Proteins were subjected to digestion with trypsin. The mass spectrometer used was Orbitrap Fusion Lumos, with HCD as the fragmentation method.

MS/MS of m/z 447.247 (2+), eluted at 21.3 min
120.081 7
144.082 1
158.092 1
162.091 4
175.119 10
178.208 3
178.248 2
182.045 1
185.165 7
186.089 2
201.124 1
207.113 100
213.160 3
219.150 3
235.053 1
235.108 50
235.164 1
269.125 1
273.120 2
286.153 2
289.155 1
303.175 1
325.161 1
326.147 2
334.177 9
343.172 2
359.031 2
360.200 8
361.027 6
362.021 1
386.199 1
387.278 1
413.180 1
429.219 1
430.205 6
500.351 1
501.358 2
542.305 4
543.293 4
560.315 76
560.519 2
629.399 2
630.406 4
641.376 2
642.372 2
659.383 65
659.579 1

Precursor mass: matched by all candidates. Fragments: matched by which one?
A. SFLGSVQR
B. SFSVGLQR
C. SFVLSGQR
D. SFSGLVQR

Candidate C: SFVLSGQR. Matching b and y ions: 4 for A, 4 for B, 7 for C and 4 for D.

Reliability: 0.98
Interpreted peaks: F immonium (120.081) | y1-NH3 (158.092) | y1 (175.119) | internal VL-CO (185.165) | internal GQ (186.089) | internal LS (201.124) | a2 (207.113) | internal VL (213.160) | b2 (235.108) | internal SGQ (273.120) | y2-NH3 (286.153) | y2 (303.175) | b3 (334.177) | y3-NH3 (343.172) | y3 (360.200) | y4-H2O (429.219) | y4-NH3 (430.205) | y5-H2O (542.305) | y5-NH3 (543.293) | y5 (560.315) | y6-H2O (641.376) | y6 (659.383)